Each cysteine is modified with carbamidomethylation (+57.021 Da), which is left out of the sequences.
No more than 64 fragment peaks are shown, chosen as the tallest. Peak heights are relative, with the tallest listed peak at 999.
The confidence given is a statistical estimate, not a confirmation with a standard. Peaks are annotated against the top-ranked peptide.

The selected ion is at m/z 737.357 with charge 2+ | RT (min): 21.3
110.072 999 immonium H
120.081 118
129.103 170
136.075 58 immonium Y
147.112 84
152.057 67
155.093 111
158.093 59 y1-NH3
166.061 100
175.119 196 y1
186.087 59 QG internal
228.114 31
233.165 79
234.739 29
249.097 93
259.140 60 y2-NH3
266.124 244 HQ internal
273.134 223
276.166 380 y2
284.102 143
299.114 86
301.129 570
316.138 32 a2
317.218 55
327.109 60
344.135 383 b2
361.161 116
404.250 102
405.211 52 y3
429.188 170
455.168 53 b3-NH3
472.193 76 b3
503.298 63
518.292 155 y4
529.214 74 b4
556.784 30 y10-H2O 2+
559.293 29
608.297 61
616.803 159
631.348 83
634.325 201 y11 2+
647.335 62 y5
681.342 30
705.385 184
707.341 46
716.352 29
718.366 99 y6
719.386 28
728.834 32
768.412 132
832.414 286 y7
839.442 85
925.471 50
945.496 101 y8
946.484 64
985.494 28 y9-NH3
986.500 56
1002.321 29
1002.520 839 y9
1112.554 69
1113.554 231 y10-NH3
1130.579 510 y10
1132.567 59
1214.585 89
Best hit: [Carbamyl]-YHQGINAEIETR (confidence 0.99)
Modified residues: carbamylation on the N-terminus
Theoretical neutral mass: 1472.7008 Da
Bond coverage: 11 of 11
Taxon: Homo sapiens
Residues whose order the peaks leave open: none

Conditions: The sample was prepared from Homo sapiens. Experimental condition: material: lung tissue; clinical group: adjacent non-tumor lung; method: label-free LC-MS/MS, Q Exactive, basic reversed-phase fractionation; fraction: bRPLC fraction 05. The protein sample was treated with trypsin for digestion. Peptide fragmentation: HCD.